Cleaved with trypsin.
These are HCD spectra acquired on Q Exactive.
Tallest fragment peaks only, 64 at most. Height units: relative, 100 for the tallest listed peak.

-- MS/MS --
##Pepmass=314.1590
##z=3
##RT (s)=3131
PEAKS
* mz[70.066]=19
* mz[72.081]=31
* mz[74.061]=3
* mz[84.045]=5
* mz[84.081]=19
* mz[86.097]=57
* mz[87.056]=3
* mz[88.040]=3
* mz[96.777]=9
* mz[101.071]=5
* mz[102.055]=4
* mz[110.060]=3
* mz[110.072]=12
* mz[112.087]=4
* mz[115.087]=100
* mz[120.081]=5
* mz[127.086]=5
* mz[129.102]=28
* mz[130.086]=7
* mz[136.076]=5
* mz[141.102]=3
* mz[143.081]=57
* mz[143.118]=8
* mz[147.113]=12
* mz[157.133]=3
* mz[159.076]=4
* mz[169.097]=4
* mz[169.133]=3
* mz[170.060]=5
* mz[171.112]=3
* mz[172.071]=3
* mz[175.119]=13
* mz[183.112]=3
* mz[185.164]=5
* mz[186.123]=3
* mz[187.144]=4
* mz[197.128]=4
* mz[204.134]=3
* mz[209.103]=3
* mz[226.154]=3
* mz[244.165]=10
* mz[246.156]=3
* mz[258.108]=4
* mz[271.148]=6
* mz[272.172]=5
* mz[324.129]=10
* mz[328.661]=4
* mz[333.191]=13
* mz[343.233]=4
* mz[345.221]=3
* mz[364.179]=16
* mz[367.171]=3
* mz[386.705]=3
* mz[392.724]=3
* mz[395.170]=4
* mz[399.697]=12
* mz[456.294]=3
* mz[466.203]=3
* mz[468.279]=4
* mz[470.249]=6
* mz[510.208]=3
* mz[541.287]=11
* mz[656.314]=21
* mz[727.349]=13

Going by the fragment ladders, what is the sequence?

Taking the precursor at m/z 314.1590 with its charge of 3+, we get a neutral mass of 939.455 Da.

Reading the y ions from the C-terminus, with water plus a proton (19.018) as the start:
y1 147.113: +128.095 = K
y2 333.191: +186.078 = W
y3 470.249: +137.058 = H
y4 541.287: +71.038 = A
y5 656.314: +115.027 = D
y6 727.349: +71.035 = A
From the last y ion to the intact peptide (MH+): 213.11 = a gap, perhaps G + R, or N + V

Together the steps give [gap 213.11]ADAHWK, with each open stretch written as its mass.

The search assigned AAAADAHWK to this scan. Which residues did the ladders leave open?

213.11: AAA, 213.111 by calculation
Calculated mass 939.456 Da; observed 939.455 Da.

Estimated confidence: firm
Marked peaks: 147.113 (y1 +K); 74.061 (y1²⁺); 333.191 (y2 +W); 470.249 (y3 +H); 541.287 (y4 +A); 271.148 (y4²⁺); 656.314 (y5 +D); 328.661 (y5²⁺); 727.349 (y6 +A); 364.179 (y6²⁺); 399.697 (y7²⁺ +A); 143.081 (b2 +AA); 129.102 (y1-H2O); 130.086 (y1-NH3); 115.087 (a2); 186.123 (a3); 209.103 (internal-AH); 258.108 (internal-AAD); 324.129 (internal-DAH); 395.170 (internal-ADAH); 510.208 (internal-DAHW); 84.081 (K-NH3 immonium); 88.040 (D immonium); 110.072 (H immonium)